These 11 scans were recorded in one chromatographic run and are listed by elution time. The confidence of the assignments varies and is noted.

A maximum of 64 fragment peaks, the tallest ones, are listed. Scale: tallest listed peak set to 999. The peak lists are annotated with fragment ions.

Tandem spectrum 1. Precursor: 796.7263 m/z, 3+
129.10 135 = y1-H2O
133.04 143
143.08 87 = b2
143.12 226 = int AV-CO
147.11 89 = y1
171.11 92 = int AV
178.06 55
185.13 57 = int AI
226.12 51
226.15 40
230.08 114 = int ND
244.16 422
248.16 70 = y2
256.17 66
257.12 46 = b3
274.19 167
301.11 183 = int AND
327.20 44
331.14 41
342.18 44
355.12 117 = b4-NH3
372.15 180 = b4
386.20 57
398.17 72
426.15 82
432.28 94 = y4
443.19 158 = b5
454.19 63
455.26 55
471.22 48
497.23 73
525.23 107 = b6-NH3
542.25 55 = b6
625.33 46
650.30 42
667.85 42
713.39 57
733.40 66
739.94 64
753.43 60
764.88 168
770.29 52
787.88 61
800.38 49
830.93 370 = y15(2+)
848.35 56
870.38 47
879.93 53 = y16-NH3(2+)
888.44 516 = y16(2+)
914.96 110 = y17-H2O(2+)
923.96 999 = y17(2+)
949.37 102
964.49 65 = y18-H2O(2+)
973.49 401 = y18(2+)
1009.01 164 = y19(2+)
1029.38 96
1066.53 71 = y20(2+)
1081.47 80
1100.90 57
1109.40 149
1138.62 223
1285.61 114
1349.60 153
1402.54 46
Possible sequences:
  AANDAVAN(deam)GQSDVVKERDDAITK | fairly high, 90%

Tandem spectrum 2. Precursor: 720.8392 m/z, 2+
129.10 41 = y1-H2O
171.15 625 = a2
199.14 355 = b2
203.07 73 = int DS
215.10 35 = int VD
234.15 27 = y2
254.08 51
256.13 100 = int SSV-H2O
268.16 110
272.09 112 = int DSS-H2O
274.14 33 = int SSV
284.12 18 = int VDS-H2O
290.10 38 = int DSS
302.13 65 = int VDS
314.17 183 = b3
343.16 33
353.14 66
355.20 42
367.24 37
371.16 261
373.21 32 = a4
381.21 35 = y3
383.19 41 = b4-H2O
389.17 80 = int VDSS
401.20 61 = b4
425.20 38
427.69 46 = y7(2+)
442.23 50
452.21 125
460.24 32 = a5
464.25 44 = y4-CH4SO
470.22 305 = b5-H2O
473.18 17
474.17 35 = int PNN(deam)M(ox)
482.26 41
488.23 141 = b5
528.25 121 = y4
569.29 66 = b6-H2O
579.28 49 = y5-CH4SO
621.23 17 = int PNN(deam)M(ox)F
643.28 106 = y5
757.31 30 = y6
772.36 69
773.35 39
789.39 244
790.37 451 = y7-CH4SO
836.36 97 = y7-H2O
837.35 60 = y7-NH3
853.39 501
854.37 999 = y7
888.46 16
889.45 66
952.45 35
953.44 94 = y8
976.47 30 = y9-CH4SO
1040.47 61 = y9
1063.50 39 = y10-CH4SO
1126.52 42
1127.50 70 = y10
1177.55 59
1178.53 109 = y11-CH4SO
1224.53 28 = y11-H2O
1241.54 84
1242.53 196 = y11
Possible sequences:
  VVDSSVPNN(deam)M(ox)FSK | high, 98%

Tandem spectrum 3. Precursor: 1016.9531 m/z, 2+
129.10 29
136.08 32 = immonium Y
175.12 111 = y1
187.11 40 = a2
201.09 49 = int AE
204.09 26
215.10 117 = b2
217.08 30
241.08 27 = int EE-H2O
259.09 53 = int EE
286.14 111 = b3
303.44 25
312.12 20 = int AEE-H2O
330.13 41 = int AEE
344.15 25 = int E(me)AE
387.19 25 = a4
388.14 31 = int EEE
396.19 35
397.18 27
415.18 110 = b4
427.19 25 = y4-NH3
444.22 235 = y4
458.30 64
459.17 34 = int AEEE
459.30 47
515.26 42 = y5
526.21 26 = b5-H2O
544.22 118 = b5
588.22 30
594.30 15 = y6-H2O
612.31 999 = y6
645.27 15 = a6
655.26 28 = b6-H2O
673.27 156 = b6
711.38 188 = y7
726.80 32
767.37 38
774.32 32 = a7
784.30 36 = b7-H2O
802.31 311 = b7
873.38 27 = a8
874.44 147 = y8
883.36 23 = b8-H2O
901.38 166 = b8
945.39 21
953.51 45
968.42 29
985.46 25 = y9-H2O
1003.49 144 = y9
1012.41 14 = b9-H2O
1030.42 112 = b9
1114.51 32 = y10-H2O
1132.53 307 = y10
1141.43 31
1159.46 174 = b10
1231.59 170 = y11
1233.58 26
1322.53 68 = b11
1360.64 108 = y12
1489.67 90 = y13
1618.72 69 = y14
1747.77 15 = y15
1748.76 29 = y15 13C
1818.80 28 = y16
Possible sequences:
  AE(me)AEEEEVEEYVPAPGDR | fairly high, 85%
  something else | very low, 15%

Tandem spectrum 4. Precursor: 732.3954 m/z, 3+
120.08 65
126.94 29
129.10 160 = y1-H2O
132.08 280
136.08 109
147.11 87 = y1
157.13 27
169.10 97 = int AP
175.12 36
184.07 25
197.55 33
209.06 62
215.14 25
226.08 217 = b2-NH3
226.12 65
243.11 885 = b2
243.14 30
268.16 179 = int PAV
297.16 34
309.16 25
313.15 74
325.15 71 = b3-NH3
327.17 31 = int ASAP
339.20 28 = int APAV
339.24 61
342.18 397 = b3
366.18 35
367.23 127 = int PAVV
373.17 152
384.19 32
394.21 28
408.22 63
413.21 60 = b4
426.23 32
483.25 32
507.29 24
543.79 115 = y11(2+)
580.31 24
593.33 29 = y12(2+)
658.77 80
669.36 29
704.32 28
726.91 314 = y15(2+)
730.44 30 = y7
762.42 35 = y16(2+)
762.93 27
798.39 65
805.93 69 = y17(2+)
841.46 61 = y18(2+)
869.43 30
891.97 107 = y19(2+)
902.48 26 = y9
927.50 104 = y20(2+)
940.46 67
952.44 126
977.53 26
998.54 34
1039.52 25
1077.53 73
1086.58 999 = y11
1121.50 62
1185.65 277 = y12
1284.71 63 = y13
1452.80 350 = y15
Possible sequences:
  NQVATASAPAVVPSGDKIGE(me)AAK | low, 50%
  NQVATASAPAVVPSGDK(me)IGEAAK | very low, 30%
  something else | very low, 20%

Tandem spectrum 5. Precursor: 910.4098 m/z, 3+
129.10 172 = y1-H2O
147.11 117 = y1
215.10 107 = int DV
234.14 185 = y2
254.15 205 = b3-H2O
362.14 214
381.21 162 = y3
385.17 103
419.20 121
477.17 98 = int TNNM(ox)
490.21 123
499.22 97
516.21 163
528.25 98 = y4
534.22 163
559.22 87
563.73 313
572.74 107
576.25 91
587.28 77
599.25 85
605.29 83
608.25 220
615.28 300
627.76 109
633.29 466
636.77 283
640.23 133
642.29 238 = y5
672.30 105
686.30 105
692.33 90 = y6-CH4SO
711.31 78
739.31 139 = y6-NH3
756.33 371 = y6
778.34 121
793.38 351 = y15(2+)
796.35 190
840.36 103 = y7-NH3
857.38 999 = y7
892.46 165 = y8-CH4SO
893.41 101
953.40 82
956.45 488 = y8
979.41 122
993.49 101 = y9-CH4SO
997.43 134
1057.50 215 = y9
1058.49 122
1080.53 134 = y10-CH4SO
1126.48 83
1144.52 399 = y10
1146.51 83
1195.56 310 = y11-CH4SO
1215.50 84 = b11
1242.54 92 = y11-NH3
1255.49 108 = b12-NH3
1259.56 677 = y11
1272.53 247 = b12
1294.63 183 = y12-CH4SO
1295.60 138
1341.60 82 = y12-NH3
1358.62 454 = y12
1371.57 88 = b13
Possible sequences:
  ATVMDVYNSM(diox)AGVVDSTVTNNM(ox)FSK | low, 45%
  ATVM(diox)DVYNSMAGVVDSTVTNNM(ox)FSK | low, 40%
  something else | very low, 15%

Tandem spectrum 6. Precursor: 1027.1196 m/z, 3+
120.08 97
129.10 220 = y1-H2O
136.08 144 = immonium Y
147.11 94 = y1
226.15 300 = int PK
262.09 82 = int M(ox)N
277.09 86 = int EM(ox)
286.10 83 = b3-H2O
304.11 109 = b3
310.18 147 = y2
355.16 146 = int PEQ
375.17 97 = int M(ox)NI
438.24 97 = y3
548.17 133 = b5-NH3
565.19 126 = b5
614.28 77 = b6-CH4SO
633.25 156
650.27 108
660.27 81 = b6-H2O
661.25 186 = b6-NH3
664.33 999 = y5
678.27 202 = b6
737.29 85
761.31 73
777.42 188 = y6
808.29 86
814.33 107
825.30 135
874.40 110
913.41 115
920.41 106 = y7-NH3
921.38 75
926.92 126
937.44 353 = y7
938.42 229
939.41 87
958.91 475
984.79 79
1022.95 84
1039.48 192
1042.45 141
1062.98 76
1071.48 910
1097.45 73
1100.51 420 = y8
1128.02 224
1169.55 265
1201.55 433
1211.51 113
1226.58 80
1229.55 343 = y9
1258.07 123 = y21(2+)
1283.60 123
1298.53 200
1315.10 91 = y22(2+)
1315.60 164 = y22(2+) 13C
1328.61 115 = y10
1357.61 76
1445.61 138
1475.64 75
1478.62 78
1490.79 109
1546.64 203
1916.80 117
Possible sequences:
  SSEM(ox)NIMMPKPGGD(me)DMVEYC(cam)LPEQYK | very low, 35%
  SSEM(ox)NIMMPKPGGDD(me)MVEYC(cam)LPEQYK | very low, 35%
  SSEM(ox)NIMMPK(me)PGGDDMVEYC(cam)LPEQYK | very low, 20%
  something else | very low, 10%

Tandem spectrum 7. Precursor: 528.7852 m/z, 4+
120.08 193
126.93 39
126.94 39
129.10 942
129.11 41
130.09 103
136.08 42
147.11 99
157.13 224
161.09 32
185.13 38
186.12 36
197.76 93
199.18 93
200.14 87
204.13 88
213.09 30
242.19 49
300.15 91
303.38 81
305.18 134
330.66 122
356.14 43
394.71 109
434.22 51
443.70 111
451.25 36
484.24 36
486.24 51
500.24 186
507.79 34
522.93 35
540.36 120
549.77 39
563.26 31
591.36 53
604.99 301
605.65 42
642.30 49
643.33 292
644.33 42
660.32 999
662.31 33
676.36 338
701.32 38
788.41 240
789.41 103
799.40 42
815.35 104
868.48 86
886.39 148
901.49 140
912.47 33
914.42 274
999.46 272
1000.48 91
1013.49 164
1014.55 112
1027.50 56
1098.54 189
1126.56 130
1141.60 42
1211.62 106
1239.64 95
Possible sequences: unidentified

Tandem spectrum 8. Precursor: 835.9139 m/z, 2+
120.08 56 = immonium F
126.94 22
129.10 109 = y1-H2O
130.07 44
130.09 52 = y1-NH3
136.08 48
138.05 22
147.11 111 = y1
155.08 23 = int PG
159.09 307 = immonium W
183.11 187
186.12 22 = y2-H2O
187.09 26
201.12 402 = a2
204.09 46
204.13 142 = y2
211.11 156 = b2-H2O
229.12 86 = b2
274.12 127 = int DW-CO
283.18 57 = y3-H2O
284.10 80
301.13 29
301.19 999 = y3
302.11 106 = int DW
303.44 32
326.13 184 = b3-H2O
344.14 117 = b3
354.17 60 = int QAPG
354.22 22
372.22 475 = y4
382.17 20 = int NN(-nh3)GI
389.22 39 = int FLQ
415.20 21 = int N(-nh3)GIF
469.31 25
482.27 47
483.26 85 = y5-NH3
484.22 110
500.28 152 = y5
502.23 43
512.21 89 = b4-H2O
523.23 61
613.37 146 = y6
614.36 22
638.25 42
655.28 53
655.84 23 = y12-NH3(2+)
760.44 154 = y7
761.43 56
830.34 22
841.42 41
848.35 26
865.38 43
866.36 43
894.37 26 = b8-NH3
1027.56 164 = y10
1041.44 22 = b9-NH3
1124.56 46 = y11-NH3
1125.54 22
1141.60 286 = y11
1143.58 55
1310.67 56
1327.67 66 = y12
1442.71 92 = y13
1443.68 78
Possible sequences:
  EVDWNN(-nh3)GIFLQAPGK | medium, 65%
  something else | very low, 35%

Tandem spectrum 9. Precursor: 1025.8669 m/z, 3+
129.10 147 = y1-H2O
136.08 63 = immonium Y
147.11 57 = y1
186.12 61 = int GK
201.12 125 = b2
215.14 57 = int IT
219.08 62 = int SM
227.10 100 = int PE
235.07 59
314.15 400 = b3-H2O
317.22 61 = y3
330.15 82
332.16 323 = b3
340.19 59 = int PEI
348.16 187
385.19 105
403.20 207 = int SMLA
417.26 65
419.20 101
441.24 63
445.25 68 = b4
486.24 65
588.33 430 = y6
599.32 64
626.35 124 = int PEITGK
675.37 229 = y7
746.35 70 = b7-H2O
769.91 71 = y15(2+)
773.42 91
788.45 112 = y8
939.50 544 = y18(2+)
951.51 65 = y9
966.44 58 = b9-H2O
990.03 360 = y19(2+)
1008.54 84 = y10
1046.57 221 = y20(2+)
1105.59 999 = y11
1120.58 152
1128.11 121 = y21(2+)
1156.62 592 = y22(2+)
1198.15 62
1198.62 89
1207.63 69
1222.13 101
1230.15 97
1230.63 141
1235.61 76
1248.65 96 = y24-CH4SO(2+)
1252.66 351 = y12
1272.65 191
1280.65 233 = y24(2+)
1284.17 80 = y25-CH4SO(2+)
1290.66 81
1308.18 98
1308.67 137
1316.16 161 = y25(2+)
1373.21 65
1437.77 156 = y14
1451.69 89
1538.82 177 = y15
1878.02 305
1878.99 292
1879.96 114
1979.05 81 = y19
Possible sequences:
  ISMLATM(ox)GYITPEITGKFPGYLSP(ox)SAGLK | medium, 70%
  something else | very low, 30%

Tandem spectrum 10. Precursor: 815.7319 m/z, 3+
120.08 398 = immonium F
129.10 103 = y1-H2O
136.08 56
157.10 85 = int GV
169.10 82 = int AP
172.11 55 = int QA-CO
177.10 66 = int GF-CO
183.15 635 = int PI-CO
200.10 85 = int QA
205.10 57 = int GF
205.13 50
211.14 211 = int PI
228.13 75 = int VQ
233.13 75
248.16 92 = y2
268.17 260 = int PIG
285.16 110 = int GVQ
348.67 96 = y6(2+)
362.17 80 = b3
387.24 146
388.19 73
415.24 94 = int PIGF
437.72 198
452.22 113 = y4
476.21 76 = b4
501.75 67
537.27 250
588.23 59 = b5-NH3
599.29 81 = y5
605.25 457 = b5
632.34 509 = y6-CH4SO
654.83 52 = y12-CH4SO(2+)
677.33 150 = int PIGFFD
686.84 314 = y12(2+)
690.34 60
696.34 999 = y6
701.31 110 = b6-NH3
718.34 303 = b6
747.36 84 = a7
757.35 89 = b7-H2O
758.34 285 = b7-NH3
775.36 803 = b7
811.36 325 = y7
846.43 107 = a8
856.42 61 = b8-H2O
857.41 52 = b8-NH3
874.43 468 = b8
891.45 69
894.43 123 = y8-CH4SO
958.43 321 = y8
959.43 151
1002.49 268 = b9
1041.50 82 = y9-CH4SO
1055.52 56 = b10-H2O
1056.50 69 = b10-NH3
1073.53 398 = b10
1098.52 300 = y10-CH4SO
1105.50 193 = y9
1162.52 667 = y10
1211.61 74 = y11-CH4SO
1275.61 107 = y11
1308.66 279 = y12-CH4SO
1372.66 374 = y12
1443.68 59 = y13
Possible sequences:
  AFE(me)NELGVQAPIGFFDPFGM(ox)TK | medium, 65%
  something else | very low, 35%

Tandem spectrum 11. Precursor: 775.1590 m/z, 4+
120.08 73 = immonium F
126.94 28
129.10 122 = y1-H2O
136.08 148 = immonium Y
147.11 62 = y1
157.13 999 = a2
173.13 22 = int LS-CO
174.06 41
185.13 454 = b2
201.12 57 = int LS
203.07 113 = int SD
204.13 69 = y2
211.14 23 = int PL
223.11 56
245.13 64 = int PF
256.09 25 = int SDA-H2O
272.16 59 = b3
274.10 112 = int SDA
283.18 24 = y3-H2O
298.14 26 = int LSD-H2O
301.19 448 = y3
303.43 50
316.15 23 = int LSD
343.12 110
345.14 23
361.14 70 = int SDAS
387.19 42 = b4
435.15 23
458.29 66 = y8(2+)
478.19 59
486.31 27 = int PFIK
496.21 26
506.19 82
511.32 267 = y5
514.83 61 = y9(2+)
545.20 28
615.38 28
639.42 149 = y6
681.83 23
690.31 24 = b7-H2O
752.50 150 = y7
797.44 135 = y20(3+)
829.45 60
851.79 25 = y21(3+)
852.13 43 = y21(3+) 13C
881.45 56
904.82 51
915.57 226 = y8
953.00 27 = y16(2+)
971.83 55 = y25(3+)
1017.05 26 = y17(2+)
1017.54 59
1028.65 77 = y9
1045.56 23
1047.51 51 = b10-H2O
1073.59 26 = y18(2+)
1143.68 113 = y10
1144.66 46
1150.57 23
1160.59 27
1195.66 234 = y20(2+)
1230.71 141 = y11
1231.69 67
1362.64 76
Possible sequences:
  ALSDASYPFIKDIDW(diox)LSDIYLKPLPGK | medium, 80%
  something else | very low, 20%

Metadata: Proteins were subjected to digestion with trypsin. Fragmentation used: HCD.